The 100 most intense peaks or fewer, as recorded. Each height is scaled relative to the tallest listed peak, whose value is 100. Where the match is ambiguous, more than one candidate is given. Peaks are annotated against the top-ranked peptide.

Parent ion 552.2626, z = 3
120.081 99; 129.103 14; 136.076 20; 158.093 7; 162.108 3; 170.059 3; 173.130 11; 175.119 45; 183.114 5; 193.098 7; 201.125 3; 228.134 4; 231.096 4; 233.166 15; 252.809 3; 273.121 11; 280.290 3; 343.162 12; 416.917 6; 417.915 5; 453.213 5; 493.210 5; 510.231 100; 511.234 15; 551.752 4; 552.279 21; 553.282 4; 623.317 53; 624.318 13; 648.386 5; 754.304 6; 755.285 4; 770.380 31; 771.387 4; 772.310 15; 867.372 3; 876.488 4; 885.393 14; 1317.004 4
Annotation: 120.081 imm. F | 129.103 a1 | 136.076 imm. Y | 158.093 y1-NH3 | 175.119 y1 | 228.134 b2 | 273.121 y2-NH3 | 343.162 b3 | 453.213 y3 | 493.210 y4-NH3 | 510.231 y4 | 511.234 y4 13C | 623.317 y5 | 624.318 y5 13C | 754.304 b7-H2O | 755.285 b7-NH3 | 770.380 y6 | 771.387 y6 13C | 772.310 b7 | 885.393 b8
Putative peptide: [Formyl]-KADNEGELFIGYDR
How sure: 65%
Lower-ranked matches: -
Neutral mass: 1653.766 Da

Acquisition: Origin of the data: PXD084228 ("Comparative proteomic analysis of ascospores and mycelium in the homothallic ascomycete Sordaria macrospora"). Source species: Sordaria macrospora. Experimental condition: genotype: wild type; medium: SWG medium. Digestion was done with trypsin. Fragment spectra were generated by HCD and measured on Q Exactive HF.